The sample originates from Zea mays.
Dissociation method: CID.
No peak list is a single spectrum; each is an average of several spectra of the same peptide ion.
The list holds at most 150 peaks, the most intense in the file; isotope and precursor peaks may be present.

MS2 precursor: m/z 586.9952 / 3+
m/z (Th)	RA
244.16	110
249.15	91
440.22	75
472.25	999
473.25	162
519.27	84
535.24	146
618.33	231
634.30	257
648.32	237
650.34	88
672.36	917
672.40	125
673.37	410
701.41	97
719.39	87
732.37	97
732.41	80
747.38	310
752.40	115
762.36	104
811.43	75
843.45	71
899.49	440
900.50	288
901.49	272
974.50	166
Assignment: LVYLEELGGISIPMPK (probable)
PTMs: none; Formula: C82H135N17O23S; Matched intensity: 72%; Bonds covered: 7 of 15; Stretches of unproven order: L1-E5, S11-I12, P13-M14, P15-K16
Peak annotations: 472.25 = y4+, 672.36 = y6+, 899.49 = y9+, 673.37 = y6+ isotope, 747.38 = b6+, 900.50 = y9+ isotope, 901.49 = y9+ 2nd isotope, 618.33 = b5+, 974.50 = b9+, 473.25 = y4+ isotope, 244.16 = y2+, 719.39 = a6+